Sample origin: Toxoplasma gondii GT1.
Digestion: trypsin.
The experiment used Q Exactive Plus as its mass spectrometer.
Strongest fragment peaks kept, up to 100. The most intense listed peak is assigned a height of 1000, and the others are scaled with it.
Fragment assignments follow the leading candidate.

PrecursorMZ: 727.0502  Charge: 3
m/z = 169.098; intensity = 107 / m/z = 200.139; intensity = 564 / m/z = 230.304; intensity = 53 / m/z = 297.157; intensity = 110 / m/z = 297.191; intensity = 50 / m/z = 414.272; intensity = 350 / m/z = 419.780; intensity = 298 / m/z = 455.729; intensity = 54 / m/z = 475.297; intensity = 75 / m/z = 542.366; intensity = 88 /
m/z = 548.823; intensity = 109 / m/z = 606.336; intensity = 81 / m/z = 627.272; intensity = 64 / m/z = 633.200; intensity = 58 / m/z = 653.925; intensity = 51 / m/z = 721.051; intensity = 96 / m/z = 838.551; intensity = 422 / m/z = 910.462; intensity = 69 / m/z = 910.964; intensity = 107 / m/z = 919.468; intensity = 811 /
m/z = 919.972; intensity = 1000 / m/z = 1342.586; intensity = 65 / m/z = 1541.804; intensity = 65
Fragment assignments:
ion	m/z
y4+	414.272
y5+ +K	542.366
y8+ +PAK	838.551
y8++	419.780
y10++ +EE	548.823
y11++ +D	606.336
y18++	919.468
y9-H2O++	475.297
y18-H2O++	910.462
y18-NH3++	910.964
parent-H2O+++	721.051
internal-PA	169.098
internal-AK	200.139
internal-PAQ	297.157
internal-AKP	297.191
y18++ iso1	919.972
Call: AAAKPAQSAGDDEEPAKKPAVK, fairly confident
Modifications: none; Monoisotopic mass: 2178.1281 Da; Intensity explained: 91%; Backbone bonds with an ion: 6 of 21; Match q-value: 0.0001; Stretches of unproven order: A1-K4, P5-D11, P15-K17, P19-K22